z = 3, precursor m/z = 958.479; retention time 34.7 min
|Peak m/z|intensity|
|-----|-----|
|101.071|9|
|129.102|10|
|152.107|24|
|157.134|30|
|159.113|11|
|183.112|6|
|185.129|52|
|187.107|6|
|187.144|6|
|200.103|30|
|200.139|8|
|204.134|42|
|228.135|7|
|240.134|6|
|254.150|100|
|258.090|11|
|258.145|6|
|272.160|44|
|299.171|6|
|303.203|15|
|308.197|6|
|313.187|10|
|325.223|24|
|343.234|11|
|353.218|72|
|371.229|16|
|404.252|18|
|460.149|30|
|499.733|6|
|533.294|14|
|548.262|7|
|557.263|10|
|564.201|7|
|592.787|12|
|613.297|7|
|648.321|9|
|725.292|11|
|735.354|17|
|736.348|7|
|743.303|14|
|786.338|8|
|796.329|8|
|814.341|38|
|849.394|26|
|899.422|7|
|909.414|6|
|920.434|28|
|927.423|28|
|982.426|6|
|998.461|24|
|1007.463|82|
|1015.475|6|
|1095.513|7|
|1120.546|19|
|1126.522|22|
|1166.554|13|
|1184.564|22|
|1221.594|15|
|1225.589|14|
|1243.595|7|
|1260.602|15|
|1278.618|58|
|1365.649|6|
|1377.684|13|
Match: ALSVPC[+57.0215]SDSK[+68.0262]AIAQVGTISANSDETVGK (99%)
PTMs: carbamidomethylation on C6 and crotonylation on K10; Molecular formula: C120H201N33O46S; Calculated mass: 2872.4124 Da; Backbone bonds with an ion: 18 of 27; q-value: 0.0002; Taxon: Escherichia coli
Fragment annotation:
204.134	y2
303.203	y3
152.107	y3++
404.252	y4
533.294	y5
648.321	y6
735.354	y7
849.394	y8
920.434	y9
1007.463	y10
1120.546	y11
1221.594	y12
1278.618	y13
1377.684	y14
185.129	b2
272.160	b3
371.229	b4
557.263	b10++
1184.564	b11
592.787	b11++
129.102	y1-H2O
187.107	y2-NH3
258.145	y5-H2O++
1260.602	y13-H2O
1243.595	y24-NH3++
254.150	b3-H2O
353.218	b4-H2O
1095.513	b10-H2O
548.262	b10-H2O++
1166.554	b11-H2O
157.134	a2
343.234	a4
200.103	internal AQ
200.139	internal QV-CO
228.135	internal QV
258.090	internal PC[+57.0215]
299.171	internal AQV
313.187	internal IAQ
460.149	internal PC[+57.0215]SD
743.303	internal PC[+57.0215]SDSK[+68.0262]
101.071	Imm-Q

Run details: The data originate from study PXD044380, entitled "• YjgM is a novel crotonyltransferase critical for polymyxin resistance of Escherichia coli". The sample was prepared from Escherichia coli. Recorded for this sample: material: whole-cell protein; genotype: wild type; extract: crotonyl-lysine peptide enrichment. The digesting enzyme was trypsin. Fragmentation was carried out by HCD, with Q Exactive as the instrument.